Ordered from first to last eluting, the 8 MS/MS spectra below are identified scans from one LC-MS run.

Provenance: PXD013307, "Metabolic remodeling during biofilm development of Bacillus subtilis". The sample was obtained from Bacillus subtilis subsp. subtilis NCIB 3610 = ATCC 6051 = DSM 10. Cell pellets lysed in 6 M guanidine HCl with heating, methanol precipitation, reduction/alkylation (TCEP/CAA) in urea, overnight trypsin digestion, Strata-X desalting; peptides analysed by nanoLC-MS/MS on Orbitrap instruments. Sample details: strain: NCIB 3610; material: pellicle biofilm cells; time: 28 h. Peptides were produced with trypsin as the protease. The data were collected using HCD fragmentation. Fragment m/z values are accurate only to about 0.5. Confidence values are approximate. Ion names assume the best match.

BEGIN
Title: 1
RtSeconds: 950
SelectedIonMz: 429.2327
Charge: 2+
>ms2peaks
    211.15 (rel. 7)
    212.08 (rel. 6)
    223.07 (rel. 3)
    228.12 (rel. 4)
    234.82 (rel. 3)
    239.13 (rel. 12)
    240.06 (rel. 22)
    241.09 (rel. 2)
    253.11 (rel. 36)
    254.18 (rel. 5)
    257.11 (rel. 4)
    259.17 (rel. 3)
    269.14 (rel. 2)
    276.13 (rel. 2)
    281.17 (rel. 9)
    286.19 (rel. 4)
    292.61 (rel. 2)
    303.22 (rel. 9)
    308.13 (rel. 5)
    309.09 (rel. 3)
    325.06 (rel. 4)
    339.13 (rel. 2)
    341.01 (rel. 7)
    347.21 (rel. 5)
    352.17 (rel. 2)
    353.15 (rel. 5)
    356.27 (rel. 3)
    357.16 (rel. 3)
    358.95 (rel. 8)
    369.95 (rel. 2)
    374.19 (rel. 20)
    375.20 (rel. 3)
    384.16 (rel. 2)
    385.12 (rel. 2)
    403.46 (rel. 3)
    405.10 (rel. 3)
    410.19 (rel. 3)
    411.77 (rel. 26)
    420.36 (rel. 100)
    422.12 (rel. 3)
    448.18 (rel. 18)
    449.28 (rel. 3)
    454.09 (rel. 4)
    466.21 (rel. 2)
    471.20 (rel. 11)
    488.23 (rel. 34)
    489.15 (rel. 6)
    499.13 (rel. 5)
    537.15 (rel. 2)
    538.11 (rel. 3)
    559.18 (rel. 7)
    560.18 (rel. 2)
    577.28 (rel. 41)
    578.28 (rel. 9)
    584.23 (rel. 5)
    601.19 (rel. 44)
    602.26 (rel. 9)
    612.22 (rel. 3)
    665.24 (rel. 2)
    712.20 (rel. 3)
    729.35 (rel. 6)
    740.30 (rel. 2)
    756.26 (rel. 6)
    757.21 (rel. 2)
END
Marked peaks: 303.22 y2, 374.19 y3, 488.23 y4, 601.19 y5, 729.35 y6, 257.11 b2, 471.20 y4-NH3, 239.13 b2-H2O, 240.06 b2-NH3, 352.17 b3-H2O, 353.15 b3-NH3, 466.21 b4-H2O, 665.24 b6-H2O, 420.36 precursor-H2O++, 375.20 y3 isotope, 489.15 y4 isotope, 602.26 y5 isotope
Peptide matches:
#1 QQLNAQR, 99%

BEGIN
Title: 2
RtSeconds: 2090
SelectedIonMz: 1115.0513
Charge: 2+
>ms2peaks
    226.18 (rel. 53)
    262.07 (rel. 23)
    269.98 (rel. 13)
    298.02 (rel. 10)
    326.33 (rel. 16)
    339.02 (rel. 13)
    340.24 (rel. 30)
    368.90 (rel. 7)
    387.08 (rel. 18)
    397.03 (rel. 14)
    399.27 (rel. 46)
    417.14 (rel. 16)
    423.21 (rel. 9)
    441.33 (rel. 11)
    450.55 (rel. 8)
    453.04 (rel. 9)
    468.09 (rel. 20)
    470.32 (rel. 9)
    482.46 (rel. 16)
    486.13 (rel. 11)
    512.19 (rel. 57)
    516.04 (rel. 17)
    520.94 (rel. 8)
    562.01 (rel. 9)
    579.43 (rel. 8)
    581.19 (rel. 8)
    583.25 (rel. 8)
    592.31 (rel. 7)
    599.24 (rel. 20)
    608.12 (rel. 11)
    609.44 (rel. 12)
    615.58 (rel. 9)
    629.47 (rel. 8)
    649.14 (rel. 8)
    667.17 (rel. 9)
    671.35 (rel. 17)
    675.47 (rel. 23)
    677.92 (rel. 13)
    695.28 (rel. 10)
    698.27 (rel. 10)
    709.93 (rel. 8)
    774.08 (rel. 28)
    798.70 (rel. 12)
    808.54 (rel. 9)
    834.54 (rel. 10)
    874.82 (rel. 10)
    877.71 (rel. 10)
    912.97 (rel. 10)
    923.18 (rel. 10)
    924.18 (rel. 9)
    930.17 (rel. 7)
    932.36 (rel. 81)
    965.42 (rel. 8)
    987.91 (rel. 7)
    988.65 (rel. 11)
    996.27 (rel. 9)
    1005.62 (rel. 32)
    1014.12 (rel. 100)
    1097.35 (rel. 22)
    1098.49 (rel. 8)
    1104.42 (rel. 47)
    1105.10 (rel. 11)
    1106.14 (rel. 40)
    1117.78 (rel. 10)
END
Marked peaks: 262.07 y2, 399.27 y3, 512.19 y4, 932.36 y8, 1104.42 y10, 965.42 y19++, 1014.12 y20++, 599.24 b6, 581.19 b6-H2O, 1106.14 precursor-H2O++
Peptide matches:
#1 TTPQNGAGAVIDGDGTVYLHSR, 99%

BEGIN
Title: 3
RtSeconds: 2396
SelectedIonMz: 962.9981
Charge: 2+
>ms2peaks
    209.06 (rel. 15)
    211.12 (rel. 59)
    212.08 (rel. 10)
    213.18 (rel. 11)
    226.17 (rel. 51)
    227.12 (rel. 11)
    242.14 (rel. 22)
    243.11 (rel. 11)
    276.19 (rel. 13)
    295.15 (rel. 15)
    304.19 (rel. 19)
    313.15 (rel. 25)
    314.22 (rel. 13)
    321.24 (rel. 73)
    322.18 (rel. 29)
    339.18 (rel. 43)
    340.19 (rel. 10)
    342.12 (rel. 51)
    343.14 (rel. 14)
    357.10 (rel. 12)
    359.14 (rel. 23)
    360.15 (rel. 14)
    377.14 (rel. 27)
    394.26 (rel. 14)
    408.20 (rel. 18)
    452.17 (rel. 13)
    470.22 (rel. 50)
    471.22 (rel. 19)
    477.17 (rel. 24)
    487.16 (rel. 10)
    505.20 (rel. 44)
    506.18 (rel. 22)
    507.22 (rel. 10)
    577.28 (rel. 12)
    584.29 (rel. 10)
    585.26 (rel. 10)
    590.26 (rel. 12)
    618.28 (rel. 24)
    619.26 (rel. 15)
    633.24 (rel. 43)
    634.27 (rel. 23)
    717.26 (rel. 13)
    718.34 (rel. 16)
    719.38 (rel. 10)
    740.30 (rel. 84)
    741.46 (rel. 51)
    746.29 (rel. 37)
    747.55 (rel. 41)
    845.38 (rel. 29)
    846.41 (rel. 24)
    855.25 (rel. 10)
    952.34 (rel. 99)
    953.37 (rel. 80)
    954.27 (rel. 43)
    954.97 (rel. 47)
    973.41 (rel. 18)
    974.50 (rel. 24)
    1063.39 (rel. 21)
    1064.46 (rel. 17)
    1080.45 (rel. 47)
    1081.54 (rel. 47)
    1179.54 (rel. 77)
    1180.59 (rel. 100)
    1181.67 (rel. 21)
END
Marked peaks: 276.19 y2, 377.14 y3, 506.18 y4, 577.28 y5, 740.30 y6, 855.25 y7, 952.34 y8, 1080.45 y9, 1179.54 y10, 590.26 y10++, 226.17 b2, 339.18 b3, 470.22 b4, 633.24 b5, 746.29 b6, 845.38 b7, 973.41 b8, 359.14 y3-H2O, 1063.39 y9-NH3, 209.06 b2-NH3, 321.24 b3-H2O, 452.17 b4-H2O, 718.34 a6, 954.97 precursor-NH3++, 471.22 b4 isotope, 507.22 y4 isotope, 634.27 b5 isotope, 741.46 y6 isotope, 1064.46 y9-NH3 isotope
Peptide matches:
#1 KPLMYIVQPDYAETTR, 99%

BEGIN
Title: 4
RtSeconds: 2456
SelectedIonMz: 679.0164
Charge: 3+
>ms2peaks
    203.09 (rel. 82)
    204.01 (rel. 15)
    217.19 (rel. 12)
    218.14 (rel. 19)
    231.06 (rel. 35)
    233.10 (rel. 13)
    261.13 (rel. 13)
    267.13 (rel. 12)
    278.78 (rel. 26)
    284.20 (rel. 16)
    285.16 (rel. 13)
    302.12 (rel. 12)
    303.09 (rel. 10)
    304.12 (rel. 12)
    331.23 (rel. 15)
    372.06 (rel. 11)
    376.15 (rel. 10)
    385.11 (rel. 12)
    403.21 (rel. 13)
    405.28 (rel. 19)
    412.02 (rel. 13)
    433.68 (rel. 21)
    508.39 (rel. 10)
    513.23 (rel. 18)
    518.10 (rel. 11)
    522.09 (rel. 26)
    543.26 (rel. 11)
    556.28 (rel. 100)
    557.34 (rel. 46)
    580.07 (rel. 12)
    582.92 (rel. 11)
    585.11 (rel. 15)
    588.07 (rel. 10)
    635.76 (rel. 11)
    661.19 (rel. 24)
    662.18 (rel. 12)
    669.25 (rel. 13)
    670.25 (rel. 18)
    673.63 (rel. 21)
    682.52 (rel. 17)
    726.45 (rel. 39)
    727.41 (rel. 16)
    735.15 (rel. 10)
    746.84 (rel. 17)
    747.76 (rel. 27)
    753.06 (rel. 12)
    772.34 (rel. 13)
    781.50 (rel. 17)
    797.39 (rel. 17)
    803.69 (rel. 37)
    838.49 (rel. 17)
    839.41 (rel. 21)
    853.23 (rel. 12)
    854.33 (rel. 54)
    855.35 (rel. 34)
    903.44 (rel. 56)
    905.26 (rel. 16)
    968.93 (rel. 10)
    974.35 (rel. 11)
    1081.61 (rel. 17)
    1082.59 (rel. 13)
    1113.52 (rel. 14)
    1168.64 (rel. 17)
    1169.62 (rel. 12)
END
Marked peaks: 556.28 y5, 278.78 y5++, 669.25 y6, 726.45 y7, 797.39 y8, 854.33 y9, 513.23 y11++, 1081.61 y12, 1168.64 y13, 585.11 y13++, 838.49 y18++, 903.44 y19++, 968.93 y20++, 231.06 b2, 661.19 b6-H2O, 203.09 a2, 557.34 y5 isotope, 662.18 b6-H2O isotope, 727.41 y7 isotope, 855.35 y9 isotope, 1082.59 y12 isotope, 1169.62 y13 isotope
Peptide matches:
#1 VMEDGFSTSGGLGAGLPGVKR, 99%

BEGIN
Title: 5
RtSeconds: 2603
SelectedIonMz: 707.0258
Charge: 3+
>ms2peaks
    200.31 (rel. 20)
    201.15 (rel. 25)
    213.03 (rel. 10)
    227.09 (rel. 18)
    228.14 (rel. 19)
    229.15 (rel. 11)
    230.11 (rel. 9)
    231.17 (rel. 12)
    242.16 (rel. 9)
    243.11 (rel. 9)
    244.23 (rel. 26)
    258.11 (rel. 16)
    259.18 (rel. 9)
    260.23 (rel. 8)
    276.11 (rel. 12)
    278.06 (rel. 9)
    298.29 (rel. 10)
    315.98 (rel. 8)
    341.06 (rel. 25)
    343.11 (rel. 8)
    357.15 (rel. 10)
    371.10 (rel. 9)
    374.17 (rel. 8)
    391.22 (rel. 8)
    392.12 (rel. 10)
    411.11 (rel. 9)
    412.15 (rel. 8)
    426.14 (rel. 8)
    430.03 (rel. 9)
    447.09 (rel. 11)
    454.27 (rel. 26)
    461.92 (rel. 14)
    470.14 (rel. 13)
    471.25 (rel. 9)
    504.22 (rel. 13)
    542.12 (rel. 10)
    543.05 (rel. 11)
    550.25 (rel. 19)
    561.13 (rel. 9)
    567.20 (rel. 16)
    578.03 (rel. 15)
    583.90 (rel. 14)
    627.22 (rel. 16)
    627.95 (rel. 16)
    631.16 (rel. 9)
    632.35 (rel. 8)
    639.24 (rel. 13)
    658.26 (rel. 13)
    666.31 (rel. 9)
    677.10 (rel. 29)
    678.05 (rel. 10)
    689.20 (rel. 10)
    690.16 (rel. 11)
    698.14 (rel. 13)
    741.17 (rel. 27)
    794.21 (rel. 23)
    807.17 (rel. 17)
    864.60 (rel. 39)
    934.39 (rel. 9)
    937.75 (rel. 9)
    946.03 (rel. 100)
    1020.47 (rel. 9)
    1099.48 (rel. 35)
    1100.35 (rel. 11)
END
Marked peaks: 276.11 y2, 639.24 y5, 1099.48 y9, 244.23 b2, 341.06 b3, 454.27 b4, 666.31 b6, 794.21 b7, 1020.47 b9, 741.17 b13++, 258.11 y2-H2O, 550.25 y9++ or b10-H2O++, 1100.35 y9 isotope
Peptide matches:
#1 KDPLPDQPEPSYLSYIEK, 90%

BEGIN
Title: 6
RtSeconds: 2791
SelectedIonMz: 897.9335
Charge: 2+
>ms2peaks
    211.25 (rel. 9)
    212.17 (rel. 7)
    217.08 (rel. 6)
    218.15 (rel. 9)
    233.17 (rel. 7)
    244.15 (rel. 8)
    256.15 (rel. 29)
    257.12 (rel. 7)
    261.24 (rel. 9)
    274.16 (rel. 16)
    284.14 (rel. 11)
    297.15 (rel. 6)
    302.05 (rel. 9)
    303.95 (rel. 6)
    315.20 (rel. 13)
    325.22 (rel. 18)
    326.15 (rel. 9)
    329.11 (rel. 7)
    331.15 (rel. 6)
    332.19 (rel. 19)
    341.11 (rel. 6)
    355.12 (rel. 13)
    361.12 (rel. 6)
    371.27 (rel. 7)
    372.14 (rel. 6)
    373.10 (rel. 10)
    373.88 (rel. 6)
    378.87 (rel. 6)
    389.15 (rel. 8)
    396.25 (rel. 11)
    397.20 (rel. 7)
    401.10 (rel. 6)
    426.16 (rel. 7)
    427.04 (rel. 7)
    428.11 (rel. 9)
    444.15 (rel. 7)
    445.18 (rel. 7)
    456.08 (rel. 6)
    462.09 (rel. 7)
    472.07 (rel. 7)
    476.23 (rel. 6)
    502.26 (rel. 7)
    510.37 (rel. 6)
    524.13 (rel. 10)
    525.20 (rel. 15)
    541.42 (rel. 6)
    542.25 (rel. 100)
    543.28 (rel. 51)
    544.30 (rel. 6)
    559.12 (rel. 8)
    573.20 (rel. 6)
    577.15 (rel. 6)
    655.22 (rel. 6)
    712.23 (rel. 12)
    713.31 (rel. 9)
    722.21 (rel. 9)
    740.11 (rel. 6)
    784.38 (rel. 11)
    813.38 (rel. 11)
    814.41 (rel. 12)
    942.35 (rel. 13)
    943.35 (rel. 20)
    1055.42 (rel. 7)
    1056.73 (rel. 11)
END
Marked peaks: 218.15 y2, 332.19 y3, 445.18 y4, 542.25 y5, 655.22 y6, 813.38 y8, 942.35 y9, 217.08 b2, 274.16 b3, 462.09 b5, 577.15 b6, 740.11 b7, 428.11 y4-NH3, 524.13 y5-H2O, 525.20 y5-NH3, 256.15 b3-H2O, 444.15 b5-H2O, 559.12 b6-H2O, 722.21 b7-H2O, 712.23 y7 or a7
Peptide matches:
#1 DTGMGDYIETGIPLNAK, 99%

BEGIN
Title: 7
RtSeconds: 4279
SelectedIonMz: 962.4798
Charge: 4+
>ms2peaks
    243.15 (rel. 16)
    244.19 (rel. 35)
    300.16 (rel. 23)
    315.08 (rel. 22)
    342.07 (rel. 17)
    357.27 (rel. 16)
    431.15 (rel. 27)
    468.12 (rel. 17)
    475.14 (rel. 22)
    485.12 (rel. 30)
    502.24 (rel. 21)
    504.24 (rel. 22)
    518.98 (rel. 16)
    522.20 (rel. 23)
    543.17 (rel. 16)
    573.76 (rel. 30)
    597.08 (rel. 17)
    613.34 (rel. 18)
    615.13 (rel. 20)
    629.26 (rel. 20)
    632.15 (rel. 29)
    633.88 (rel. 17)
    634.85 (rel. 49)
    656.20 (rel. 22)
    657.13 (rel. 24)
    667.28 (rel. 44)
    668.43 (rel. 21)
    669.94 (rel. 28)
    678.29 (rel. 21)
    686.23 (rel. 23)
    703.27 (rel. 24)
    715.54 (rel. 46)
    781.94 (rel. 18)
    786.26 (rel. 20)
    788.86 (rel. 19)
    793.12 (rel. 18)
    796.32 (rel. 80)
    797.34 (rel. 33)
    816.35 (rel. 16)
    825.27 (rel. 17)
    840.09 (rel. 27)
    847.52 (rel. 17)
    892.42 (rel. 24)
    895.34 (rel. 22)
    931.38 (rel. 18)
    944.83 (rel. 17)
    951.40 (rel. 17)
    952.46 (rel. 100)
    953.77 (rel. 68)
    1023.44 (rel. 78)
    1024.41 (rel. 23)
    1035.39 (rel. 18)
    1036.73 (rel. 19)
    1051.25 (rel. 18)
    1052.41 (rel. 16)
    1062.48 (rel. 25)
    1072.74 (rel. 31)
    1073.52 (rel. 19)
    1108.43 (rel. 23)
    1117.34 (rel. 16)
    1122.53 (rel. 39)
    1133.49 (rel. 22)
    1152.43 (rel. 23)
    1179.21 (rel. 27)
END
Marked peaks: 522.20 y4, 678.29 y6, 892.42 y8, 1108.43 y10, 1023.44 y20++, 518.98 b9++, 788.86 b14++, 1072.74 b19++, 715.54 b19+++, 1122.53 b20++, 786.26 b21+++, 504.24 y4-H2O
Peptide matches:
#1 MDHEDTHLGKVEIAPEVIEVIAGIAASEVDGVAEM(+15.99)R, 90%

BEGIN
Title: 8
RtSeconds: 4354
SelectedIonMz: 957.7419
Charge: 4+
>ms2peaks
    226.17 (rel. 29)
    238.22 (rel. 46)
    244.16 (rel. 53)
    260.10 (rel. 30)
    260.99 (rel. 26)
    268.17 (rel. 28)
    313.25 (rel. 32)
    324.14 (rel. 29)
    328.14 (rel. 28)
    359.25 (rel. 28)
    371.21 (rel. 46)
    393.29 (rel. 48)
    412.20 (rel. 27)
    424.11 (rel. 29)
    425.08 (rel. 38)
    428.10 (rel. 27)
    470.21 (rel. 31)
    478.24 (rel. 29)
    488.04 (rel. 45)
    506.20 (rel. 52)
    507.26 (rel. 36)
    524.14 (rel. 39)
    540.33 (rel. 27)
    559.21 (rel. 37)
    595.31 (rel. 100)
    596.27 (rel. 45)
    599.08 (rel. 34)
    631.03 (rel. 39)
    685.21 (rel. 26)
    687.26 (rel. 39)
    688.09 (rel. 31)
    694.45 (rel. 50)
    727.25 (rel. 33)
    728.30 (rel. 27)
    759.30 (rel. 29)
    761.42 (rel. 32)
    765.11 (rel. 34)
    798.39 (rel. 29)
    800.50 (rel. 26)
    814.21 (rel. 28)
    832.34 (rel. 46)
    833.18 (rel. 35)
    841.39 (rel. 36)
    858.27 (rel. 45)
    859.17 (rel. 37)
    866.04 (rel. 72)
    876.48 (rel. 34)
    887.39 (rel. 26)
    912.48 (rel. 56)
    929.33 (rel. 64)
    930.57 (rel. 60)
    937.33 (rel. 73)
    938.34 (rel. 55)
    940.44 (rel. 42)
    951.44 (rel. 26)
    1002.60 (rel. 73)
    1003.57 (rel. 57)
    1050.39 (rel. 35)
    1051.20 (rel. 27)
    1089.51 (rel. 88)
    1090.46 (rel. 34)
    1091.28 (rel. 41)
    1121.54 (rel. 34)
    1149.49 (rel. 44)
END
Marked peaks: 260.10 y2, 359.25 y3, 488.04 y4, 761.42 y6, 832.34 y7, 1002.60 y9, 1089.51 y10, 371.21 b3, 631.03 b5, 759.30 b6, 858.27 b7, 929.33 b8, 814.21 y7-H2O, 1003.57 y9 isotope, 1090.46 y10 isotope
Peptide matches:
#1 QEIMEQVAPLGPAYQAGTMAGNPASILSGIAC(+57.02)LEVLK, 90%